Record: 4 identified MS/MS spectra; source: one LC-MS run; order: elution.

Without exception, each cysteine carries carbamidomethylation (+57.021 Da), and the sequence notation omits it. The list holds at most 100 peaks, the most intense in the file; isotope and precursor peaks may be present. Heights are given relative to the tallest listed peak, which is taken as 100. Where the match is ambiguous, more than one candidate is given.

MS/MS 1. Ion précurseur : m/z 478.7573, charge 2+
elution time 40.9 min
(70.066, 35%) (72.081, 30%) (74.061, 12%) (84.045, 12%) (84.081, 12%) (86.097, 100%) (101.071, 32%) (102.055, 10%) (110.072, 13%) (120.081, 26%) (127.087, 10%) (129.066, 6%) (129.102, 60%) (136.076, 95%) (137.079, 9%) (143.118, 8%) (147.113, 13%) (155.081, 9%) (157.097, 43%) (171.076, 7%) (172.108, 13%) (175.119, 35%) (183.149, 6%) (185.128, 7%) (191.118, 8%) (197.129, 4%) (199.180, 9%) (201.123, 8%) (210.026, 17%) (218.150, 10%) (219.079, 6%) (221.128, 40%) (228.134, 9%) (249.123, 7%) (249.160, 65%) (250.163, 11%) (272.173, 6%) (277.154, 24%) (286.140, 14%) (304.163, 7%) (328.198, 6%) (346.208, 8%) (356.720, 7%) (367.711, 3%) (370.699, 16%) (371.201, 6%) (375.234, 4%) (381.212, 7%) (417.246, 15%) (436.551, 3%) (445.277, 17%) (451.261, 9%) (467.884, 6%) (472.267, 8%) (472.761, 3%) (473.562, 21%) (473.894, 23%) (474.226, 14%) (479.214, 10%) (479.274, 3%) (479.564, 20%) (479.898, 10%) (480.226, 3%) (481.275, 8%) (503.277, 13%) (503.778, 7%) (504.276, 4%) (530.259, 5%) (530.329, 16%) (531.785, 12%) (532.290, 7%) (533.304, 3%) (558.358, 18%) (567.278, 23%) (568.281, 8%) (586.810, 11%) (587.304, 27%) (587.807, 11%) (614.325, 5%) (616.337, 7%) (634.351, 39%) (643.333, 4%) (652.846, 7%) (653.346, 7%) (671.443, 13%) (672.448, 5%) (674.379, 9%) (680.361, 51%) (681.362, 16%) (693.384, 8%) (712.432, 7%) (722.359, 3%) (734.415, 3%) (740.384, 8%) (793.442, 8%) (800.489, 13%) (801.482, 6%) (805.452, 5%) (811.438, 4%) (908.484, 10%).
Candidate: YLIGEYAK - 99%
Identified fragments:
m/z 86.097: L/I immonium
m/z 136.076: Y immonium
m/z 249.160: a2
m/z 129.102: y1-H2O
m/z 680.361: y6
m/z 277.154: b2
m/z 567.278: y5
m/z 681.362: y6 isotope
m/z 147.113: y1
m/z 84.045: E-H2O immonium
m/z 84.081: K-NH3 immonium
m/z 250.163: a2 isotope
m/z 102.055: E immonium
m/z 218.150: y2
m/z 137.079: Y immonium isotope
m/z 201.123: y2-NH3
m/z 568.281: y5 isotope
m/z 793.442: y7
m/z 381.212: y3

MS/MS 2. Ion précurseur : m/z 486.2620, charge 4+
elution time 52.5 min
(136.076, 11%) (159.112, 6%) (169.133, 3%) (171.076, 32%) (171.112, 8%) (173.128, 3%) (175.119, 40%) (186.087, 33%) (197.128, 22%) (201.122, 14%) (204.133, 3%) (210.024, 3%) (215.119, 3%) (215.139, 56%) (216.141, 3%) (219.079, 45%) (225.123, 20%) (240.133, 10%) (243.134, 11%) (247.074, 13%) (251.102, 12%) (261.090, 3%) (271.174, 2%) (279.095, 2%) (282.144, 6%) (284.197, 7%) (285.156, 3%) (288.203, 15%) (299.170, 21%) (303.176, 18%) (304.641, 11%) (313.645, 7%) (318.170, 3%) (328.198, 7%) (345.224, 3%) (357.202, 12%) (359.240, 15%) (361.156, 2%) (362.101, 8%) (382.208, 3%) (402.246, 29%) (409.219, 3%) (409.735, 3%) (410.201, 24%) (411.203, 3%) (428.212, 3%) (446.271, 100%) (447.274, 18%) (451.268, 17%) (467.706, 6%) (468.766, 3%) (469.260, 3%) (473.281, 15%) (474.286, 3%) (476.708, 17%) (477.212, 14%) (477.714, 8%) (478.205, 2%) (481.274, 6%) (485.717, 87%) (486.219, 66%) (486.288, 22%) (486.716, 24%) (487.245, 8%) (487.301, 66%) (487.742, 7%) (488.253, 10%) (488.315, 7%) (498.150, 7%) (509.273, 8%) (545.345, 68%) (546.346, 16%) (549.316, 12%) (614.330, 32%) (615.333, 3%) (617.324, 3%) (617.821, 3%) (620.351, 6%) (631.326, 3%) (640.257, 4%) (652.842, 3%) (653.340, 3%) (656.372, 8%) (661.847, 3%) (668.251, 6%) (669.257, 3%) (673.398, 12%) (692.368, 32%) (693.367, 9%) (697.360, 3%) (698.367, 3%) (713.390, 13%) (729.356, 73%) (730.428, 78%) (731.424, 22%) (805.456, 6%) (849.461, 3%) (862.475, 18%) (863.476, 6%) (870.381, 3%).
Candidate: ISVATHALHYGTAAFGGLR - 90%
Identified fragments:
m/z 175.119: y1
m/z 402.246: y4
m/z 288.203: y2
m/z 201.122: b2
m/z 549.316: y5
m/z 136.076: Y immonium
m/z 328.198: y3-NH3
m/z 620.351: y6
m/z 849.461: y9
m/z 345.224: y3
m/z 173.128: a2
m/z 652.842: b13-H2O^2
m/z 617.324: b12-H2O^2
m/z 661.847: b13^2
m/z 697.360: b14^2
m/z 653.340: b13-H2O^2 isotope
m/z 617.821: b12-H2O^2 isotope
m/z 271.174: y2-NH3

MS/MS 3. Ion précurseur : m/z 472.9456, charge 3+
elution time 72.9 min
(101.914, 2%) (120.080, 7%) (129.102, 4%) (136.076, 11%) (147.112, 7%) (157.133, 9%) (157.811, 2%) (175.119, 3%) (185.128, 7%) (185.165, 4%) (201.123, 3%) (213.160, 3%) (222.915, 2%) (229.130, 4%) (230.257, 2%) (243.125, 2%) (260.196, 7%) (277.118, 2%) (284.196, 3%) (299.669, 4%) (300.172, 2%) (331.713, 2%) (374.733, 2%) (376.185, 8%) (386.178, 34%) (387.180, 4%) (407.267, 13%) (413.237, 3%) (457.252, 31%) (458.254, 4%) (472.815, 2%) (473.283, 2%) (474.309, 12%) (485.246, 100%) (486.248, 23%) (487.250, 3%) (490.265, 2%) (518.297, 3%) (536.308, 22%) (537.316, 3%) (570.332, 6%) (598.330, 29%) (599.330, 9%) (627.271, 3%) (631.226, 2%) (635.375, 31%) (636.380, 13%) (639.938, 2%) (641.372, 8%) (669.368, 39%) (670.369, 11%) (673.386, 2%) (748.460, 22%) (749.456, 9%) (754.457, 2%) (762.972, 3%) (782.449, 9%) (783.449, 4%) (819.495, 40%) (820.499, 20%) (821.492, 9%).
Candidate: RDNVLALVEFLK - 99%
Identified fragments:
m/z 485.246: b4
m/z 819.495: y7
m/z 669.368: b6
m/z 386.178: b3
m/z 635.375: y5
m/z 457.252: a4
m/z 598.330: b5
m/z 486.248: b4 isotope
m/z 748.460: y6
m/z 536.308: y4
m/z 820.499: y7 isotope
m/z 636.380: y5 isotope
m/z 407.267: y3
m/z 670.369: b6 isotope
m/z 157.133: int. LA-CO
m/z 782.449: b7
m/z 599.330: b5 isotope
m/z 376.185: int. VEF
m/z 641.372: a6
m/z 120.080: F immonium
m/z 147.112: y1
m/z 260.196: y2
m/z 185.128: int. LA
m/z 570.332: a5
m/z 129.102: y1-H2O
m/z 458.254: a4 isotope
m/z 185.165: int. VL-CO
m/z 299.669: b5^2
m/z 387.180: b3 isotope
m/z 783.449: b7 isotope
m/z 537.316: y4 isotope
m/z 213.160: int. VL
m/z 413.237: int. ALVE
m/z 284.196: int. VLA
m/z 518.297: y4-H2O
m/z 487.250: b4 2nd isotope
m/z 277.118: int. EF
m/z 374.733: y6^2
m/z 754.457: a7
m/z 300.172: b5^2 isotope
m/z 243.125: b4^2

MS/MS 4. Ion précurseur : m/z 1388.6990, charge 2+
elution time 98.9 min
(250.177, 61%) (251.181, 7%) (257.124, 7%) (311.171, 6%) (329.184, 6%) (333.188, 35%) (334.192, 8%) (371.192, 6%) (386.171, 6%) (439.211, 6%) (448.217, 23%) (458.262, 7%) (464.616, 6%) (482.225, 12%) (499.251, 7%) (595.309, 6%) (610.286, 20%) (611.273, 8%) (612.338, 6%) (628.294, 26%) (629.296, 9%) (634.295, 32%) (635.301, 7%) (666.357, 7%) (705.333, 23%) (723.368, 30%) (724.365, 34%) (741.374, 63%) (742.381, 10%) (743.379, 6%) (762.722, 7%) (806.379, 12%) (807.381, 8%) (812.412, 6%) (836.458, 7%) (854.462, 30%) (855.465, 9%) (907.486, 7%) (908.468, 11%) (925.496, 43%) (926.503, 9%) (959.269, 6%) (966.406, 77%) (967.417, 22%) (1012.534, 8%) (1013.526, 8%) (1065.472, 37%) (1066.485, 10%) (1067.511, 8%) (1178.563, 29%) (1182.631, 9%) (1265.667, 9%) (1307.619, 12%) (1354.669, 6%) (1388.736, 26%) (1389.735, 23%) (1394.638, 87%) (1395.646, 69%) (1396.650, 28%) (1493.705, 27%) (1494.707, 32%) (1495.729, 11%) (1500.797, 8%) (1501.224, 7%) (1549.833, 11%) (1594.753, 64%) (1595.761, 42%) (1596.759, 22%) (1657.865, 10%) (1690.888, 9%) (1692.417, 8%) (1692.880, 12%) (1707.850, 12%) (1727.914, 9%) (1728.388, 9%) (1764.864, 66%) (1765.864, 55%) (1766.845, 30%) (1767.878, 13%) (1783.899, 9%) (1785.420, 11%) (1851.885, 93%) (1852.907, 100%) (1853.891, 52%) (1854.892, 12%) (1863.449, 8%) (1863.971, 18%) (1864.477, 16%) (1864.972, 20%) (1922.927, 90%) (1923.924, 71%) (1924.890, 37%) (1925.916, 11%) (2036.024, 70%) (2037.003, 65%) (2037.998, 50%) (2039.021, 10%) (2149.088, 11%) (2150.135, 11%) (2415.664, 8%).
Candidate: ELEQQILASGLTVSELVCTAWDSAR - 99%
Identified fragments:
m/z 1851.885: y17
m/z 1922.927: y18
m/z 1394.638: y12
m/z 966.406: y8
m/z 1923.924: y18 isotope
m/z 2036.024: y19
m/z 1395.646: y12 isotope
m/z 1764.864: y16
m/z 1594.753: y14
m/z 741.374: b6
m/z 1765.864: y16 isotope
m/z 925.496: b8
m/z 1595.761: y14 isotope
m/z 1065.472: y9
m/z 333.188: y3
m/z 724.365: b6-NH3
m/z 634.295: y5
m/z 1494.707: y13 isotope
m/z 723.368: b6-H2O
m/z 854.462: b7
m/z 1178.563: y10
m/z 1396.650: y12 2nd isotope
m/z 1493.705: y13
m/z 628.294: b5
m/z 705.333: y6
m/z 448.217: y4
m/z 1596.759: y14 2nd isotope
m/z 967.417: y8 isotope
m/z 610.286: b5-H2O
m/z 1707.850: y15
m/z 1307.619: y11
m/z 482.225: b4-H2O
m/z 806.379: y7
m/z 908.468: b8-NH3
m/z 2149.088: y20
m/z 742.381: b6 isotope
m/z 855.465: b7 isotope
m/z 926.503: b8 isotope
m/z 629.296: b5 isotope
m/z 1182.631: b11
m/z 1265.667: b12-H2O
m/z 1012.534: b9
m/z 807.381: y7 isotope
m/z 334.192: y3 isotope
m/z 611.273: b5-NH3
m/z 836.458: b7-H2O
m/z 257.124: int. QQ
m/z 499.251: int. LEQQ
m/z 635.301: y5 isotope
m/z 907.486: b8-H2O
m/z 743.379: b6 2nd isotope
m/z 329.184: int. LASG
m/z 371.192: int. LEQ

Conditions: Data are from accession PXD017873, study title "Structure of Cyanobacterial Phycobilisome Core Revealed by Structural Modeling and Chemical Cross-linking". The sample material stems from Synechocystis sp. PCC 6803 substr. GT-S. Sample conditions: treatment: BS3 chemical cross-linking. For digestion, trypsin was used. Measurements were performed with Q Exactive HF as the instrument.